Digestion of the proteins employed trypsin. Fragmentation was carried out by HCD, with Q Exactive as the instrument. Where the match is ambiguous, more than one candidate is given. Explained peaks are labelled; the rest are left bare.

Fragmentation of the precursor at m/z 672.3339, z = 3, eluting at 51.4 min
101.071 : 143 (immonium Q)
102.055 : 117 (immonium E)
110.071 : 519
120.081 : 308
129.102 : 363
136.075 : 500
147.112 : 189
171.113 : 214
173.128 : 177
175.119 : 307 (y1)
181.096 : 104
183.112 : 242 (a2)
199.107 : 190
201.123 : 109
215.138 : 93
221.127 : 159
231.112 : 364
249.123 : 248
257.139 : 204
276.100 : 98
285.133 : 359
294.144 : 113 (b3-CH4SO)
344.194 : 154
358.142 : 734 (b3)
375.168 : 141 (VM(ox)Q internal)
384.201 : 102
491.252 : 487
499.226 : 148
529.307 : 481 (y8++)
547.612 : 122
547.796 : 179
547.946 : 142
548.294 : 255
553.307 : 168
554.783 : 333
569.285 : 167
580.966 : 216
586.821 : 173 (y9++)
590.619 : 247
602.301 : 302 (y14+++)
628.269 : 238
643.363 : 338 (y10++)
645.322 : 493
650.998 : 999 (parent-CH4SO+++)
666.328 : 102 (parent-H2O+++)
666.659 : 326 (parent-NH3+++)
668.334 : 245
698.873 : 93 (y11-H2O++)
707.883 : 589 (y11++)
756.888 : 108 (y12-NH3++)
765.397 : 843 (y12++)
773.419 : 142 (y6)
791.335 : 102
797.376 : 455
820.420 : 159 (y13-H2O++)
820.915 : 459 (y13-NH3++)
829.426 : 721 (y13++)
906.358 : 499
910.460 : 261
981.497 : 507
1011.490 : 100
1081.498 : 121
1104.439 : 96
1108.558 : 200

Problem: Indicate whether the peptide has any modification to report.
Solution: Yes, it has cyclisation to pyroglutamate on the N-terminus and oxidation on M3.

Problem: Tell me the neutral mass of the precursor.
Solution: M = (m/z − 1.00728) × 3 = 2013.980 Da.

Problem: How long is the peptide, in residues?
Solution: 16 amino acid residues.

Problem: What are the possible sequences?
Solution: {"(pyro)-QVM(ox)QDELDRKEEQVLR": "99%"}